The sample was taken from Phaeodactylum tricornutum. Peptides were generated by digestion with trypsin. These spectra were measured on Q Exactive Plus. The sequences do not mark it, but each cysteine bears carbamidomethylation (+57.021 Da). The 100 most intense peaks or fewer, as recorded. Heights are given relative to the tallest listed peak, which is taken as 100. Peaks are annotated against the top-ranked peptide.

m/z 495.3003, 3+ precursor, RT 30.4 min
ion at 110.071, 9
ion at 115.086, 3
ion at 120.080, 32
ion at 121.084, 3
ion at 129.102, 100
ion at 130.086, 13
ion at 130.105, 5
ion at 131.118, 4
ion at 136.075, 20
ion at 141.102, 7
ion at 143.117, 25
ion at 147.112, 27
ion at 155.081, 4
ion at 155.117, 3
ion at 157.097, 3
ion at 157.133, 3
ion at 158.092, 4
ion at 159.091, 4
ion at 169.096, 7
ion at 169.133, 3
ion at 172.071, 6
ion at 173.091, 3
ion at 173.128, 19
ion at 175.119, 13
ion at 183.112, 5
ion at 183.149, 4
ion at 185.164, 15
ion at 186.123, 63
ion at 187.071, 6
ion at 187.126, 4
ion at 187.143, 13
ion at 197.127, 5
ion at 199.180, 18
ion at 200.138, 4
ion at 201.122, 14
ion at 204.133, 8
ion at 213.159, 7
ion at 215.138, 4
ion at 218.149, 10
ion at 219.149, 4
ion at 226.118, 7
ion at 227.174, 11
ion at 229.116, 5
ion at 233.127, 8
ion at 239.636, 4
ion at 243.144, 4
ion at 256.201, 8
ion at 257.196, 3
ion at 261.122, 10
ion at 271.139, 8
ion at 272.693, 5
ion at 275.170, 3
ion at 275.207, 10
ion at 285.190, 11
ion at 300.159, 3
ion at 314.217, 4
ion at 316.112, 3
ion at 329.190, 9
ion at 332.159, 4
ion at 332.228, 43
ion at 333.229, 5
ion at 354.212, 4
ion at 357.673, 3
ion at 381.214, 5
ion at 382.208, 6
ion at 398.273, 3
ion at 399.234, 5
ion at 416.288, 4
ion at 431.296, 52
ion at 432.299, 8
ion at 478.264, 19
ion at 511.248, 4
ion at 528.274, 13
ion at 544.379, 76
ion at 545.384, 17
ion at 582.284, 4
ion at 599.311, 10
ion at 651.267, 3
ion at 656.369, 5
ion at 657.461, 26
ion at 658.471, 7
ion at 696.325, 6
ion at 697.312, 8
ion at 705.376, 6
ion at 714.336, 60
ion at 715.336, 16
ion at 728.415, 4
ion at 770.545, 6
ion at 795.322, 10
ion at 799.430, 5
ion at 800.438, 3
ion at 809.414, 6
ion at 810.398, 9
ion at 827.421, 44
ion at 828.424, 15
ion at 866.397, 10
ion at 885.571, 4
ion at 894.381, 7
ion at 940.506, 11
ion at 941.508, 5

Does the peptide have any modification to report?
No modification to report.

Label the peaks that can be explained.
- y1 +K, 147.112
- y2 +K, 275.207
- y3 +G, 332.228
- y4 +V, 431.296
- y5 +L, 544.379
- y5^2, 272.693
- y6 +I, 657.461
- y7 +L, 770.545
- y8 +D, 885.571
- b2 +KN, 243.144
- b4 +GV, 399.234
- b5 +E, 528.274
- b6 +A, 599.311
- b6^2, 300.159
- b7 +D, 714.336
- b7^2, 357.673
- b8 +L, 827.421
- b9 +I, 940.506
- y1-18, 129.102
- y1-17, 130.086
- y2-18, 257.196
- y3-18, 314.217
- b2-17, 226.118
- b4-17, 382.208
- b5-17, 511.248
- b6-17, 582.284
- b7-18, 696.325
- b7-17, 697.312
- b8-18, 809.414
- b8-17, 810.398
- a8, 799.430
- int. GV, 157.097
- int. NG, 172.071
- int. LV-28, 185.164
- int. GK, 186.123
- int. AD, 187.071
- int. LI-28, 199.180
- int. VE-28, 201.122
- int. LV, 213.159
- int. LI, 227.174
- int. VE, 229.116
- int. NGV, 271.139
- int. VGK, 285.190
- int. EAD, 316.112
- int. LVGK, 398.273
- y1-18 isotope, 130.105
- int. GK isotope, 187.126
- y3 isotope, 333.229
- y4 isotope, 432.299
- y5 isotope, 545.384
- b7 isotope, 715.336
- a8 isotope, 800.438
- b8 isotope, 828.424
- b9 isotope, 941.508

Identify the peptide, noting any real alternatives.
KNGVEADLILVGKK
Confidence: near certain
Likely co-fragmented peptide: SDRYESGVIPYAK/3 at m/z 495.58, with y2 218.149, y3 381.214, y4 478.264, b5 651.267, b7 795.322